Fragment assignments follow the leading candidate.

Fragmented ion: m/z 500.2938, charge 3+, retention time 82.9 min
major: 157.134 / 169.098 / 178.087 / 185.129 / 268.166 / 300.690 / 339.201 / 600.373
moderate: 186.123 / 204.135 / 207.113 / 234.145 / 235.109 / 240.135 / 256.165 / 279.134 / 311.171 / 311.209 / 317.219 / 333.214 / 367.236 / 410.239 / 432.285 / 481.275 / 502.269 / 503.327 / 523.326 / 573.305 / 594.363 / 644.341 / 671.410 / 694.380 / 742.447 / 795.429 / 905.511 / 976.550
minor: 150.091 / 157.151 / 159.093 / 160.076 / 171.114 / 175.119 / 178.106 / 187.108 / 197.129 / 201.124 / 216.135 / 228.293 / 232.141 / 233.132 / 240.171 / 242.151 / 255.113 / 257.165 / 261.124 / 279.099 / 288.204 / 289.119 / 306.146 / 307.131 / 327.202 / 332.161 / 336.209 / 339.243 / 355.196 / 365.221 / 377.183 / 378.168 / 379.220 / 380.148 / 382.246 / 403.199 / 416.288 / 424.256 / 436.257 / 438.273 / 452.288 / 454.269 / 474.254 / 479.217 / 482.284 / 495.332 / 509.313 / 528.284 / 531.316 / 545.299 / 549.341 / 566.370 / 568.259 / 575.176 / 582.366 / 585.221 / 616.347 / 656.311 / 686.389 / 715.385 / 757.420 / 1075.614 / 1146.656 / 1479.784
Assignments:
mz,ion
234.145,y2 +SK
333.214,y3 +V
432.285,y4 +V
600.373,y6 +PA
300.690,y6(2+)
671.410,y7 +A
336.209,y7(2+)
742.447,y8 +A
905.511,y9 +Y
976.550,y10 +A
1075.614,y11 +V
1146.656,y12 +A
185.129,b2 +AI
256.165,b3 +A
424.256,b5 +PA
523.326,b6 +V
594.363,b7 +A
757.420,b8 +Y
216.135,y2-18
582.366,y6-18
327.202,y7-18(2+)
157.134,a2
495.332,a6
566.370,a7
169.098,int AP
171.114,int AV
187.108,int VS
207.113,int AY-28
235.109,int AY
240.135,int APA
242.151,int AVA
268.166,int PAV
306.146,int AYA
311.171,int AAPA
339.201,int APAV
367.236,int PAVV
377.183,int AYAA
403.199,int YAAP
454.269,int PAVVS
502.269,int PAVAY
573.305,int PAVAYA
Putative peptide: AIAPAVAYAAPAVVSK [0.99]
PTMs: none
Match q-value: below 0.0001
Residues the ladder does not order: A1-I2, P11-A12, S15-K16

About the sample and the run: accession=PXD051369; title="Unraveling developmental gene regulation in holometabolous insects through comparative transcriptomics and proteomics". Organism(s): Bombyx mori. Conditions of this sample: material: whole animal; time: pupa, day 3 post-pupation; stage: pupa. Protein cleavage by trypsin. Instrument: Orbitrap Exploris 480, HCD.